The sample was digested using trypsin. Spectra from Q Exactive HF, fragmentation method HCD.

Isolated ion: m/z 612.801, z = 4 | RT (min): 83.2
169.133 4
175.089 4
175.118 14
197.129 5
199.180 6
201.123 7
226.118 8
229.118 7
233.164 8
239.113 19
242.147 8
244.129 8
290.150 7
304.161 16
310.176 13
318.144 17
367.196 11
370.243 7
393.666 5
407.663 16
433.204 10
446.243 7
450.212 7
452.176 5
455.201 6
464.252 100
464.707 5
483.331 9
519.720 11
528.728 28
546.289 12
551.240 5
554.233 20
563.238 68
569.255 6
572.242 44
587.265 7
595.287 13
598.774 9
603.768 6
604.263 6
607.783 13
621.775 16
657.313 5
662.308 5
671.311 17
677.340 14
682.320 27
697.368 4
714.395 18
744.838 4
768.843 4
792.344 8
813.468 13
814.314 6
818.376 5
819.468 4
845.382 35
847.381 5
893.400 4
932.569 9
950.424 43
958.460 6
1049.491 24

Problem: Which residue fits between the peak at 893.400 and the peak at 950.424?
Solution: Taking the difference yields 57.024, in agreement with glycine (G), residue mass 57.021.

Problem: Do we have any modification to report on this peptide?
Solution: No, there is none to report.

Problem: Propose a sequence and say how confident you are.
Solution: KLQIQCVVEDDKVGTDMLEER [high]

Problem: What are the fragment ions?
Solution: 175.118 = y1 | 233.164 = b4-H2O++ | 304.161 = y2 | 370.243 = b3 | 433.204 = y3 | 483.331 = b4 | 546.289 = y4 | 697.368 = b6-NH3 | 714.395 = b6 | 768.843 = y13++ | 813.468 = b7 | 818.376 = y14++ | 893.400 = y7 | 950.424 = y8 | 1049.491 = y9

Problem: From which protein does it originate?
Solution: Elongation factor 1-beta (EEF1B2, A0ABI7ZC41), residues 186 to 206.

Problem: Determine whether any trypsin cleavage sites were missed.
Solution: 2 in total, after K1 and K12.

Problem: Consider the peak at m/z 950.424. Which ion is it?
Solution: For m/z 950.424, the assignment is y8: the last 8 residues (GTDMLEER), charge 1+.